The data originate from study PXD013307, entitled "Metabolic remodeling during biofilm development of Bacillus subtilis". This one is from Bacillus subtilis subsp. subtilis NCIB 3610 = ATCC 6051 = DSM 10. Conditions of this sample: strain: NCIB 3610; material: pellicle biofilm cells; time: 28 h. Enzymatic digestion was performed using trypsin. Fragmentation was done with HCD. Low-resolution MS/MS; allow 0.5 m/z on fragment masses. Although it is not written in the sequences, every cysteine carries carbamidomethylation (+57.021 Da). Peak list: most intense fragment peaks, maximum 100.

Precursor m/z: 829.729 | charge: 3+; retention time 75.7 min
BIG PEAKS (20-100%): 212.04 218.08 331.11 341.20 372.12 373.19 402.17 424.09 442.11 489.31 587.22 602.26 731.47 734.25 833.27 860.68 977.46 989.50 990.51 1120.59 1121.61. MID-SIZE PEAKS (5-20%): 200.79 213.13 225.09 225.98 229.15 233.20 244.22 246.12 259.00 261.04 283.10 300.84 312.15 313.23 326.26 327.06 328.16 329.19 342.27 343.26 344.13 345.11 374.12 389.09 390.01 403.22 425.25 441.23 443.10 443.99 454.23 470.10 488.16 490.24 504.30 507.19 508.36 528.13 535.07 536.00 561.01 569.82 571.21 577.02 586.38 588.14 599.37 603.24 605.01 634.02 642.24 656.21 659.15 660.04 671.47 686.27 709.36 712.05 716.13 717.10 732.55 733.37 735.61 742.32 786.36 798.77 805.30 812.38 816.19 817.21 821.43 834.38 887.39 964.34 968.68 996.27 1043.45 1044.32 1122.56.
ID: [Gln->pyro-Glu]-QIFYPNETYEVMEEEISALAK
P(correct): 99%
PTMs: cyclisation to pyroglutamate on the N-terminus; Explained intensity: 40%; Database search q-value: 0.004; Source protein: Putative sugar kinase YoaC (yoaC, O34861); Position in protein: 307-327; Measured neutral mass: 2486.165 Da; Order not shown by the fragments: Q1-I2, P5-V11, A20-K21
Interpreted peaks: y2 218.08, y3 331.11, y4 402.17, y5 489.31, y6 602.26, y7 731.47, y8 860.68, y9 989.50, y10 1120.59, y10(2+) 561.01, y17(2+) 977.46, b2 225.09, b3 372.12, b4 535.07, b17(2+) 1043.45, y3-H2O 313.23, a3 344.13, b3+i 373.19, y5+i 490.24, y7+i 732.55, y9+i 990.51, y10+i 1121.61